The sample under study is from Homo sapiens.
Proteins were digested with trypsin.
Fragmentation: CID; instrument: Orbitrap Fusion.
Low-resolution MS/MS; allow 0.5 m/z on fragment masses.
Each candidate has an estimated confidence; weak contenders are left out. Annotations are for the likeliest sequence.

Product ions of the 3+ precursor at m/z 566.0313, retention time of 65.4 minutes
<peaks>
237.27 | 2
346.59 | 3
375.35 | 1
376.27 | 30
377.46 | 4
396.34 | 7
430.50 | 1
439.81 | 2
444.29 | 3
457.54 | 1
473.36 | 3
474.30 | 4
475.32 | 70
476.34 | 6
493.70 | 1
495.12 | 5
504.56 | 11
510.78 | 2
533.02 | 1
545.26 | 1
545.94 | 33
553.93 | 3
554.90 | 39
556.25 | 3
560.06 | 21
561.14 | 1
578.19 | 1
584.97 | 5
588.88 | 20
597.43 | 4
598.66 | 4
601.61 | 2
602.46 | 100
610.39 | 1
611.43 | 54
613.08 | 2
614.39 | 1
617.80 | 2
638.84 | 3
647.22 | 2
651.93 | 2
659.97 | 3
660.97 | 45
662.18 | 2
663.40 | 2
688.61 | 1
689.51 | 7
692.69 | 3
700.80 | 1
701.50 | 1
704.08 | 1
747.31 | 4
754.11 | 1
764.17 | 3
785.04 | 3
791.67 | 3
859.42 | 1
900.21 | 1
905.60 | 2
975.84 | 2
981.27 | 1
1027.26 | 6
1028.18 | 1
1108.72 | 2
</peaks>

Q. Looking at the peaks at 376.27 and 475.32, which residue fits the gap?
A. The match is valine (V): gap 99.05, residue mass 99.07.

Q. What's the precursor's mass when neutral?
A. Neutral mass: 1695.072 Da; formula: (m/z − 1.00728) × 3.

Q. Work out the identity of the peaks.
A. 376.27 is y1 +K(+229.16), 475.32 is y2 +V, 689.51 is y4 +TL, 791.67 is b5, 396.34 is b5++, 439.81 is b6++ +S, 504.56 is b7++ +E, 554.90 is b8++ +T, 611.43 is b9++ +L, 660.97 is b10++ +V, 444.29 is y6-H2O++, 545.94 is b8-H2O++, 602.46 is b9-H2O++, 560.06 is precursor-H2O+++, 377.46 is y1 13C, 476.34 is y2 13C

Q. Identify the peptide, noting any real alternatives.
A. (+229.16)-LHIVVSETLVK(+229.16)
Confidence: 99%
Also possible: nothing close

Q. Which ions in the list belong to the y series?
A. y1, y2 and y4.

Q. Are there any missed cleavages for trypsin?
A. No.